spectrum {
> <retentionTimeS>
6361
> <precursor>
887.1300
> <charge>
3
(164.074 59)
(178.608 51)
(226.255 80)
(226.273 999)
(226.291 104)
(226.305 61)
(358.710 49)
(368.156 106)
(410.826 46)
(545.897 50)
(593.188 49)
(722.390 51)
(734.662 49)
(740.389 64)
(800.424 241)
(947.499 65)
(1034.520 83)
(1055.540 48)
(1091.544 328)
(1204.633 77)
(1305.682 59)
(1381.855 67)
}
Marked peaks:
800.424: y7
947.499: y8 +F
1034.520: y9 +S
1091.544: y10 +G
1204.633: y11 +I
1305.682: y12 +T
740.389: b6
1055.540: b9 +PAF
368.156: b3-H2O
722.390: b6-H2O
Match: EQQLQLPAFPTTTIGSFPQTAEVR
Match confidence: probable, 90%
Formula: C119H187N31O38 | Bond coverage: 8 of 23 | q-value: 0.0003 | Protein: 5-methyltetrahydropteroyltriglutamate--homocysteine S-methyltransferase (CHLRE_03g180750v5, A8JH37) | Location: 437-460 | Protein's organism: Chlamydomonas reinhardtii | Measured neutral mass: 2658.368 Da | Residues whose order the peaks leave open: E1-L6, P7-F9, P10-T12, P18-R24

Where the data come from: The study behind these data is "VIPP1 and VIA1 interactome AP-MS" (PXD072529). The study covers Synechocystis sp. PCC 6803 and Chlamydomonas reinhardtii. Experimental condition: extract: co-immunoprecipitation eluate, in-gel trypsin digest. The sample was digested using trypsin. The method of fragmentation was HCD.